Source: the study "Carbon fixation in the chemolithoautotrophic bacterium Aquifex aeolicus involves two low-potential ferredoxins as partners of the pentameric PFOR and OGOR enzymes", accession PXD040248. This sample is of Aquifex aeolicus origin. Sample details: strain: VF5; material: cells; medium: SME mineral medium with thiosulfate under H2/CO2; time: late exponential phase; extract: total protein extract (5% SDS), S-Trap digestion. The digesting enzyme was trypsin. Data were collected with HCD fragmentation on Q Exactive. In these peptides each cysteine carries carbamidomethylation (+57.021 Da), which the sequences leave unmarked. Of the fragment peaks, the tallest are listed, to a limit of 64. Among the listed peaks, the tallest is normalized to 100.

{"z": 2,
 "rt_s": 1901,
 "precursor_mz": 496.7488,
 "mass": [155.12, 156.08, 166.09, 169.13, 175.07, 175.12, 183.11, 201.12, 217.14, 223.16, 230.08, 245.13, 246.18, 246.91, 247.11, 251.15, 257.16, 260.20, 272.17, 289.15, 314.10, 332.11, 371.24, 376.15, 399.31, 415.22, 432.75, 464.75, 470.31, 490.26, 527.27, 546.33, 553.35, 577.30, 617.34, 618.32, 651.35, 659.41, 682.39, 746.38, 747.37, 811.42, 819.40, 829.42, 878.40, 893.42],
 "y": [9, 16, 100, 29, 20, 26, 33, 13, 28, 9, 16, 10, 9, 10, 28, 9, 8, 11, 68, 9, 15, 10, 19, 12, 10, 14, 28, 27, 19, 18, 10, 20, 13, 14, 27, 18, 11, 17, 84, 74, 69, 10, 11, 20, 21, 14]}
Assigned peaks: 175.12 -> y1 +R, 272.17 -> y2 +P, 371.24 -> y3 +V, 470.31 -> y4 +V, 617.34 -> y5 +M(ox), 746.38 -> y6 +E, 893.42 -> y7 +M(ox), 247.11 -> b2 +VM(ox), 376.15 -> b3 +E, 682.39 -> y6-CH4SO, 183.11 -> b2-CH4SO, 464.75 -> p-CH4SO++
Best candidate: VM(ox)EM(ox)VVPR
Reliability: 99%
PTMs: oxidation on M2 and oxidation on M4; Chemical formula: C41H73N11O13S2; Theoretical neutral mass: 991.4831 Da; Mass error: -0.0 ppm; Protein's organism: Aquifex aeolicus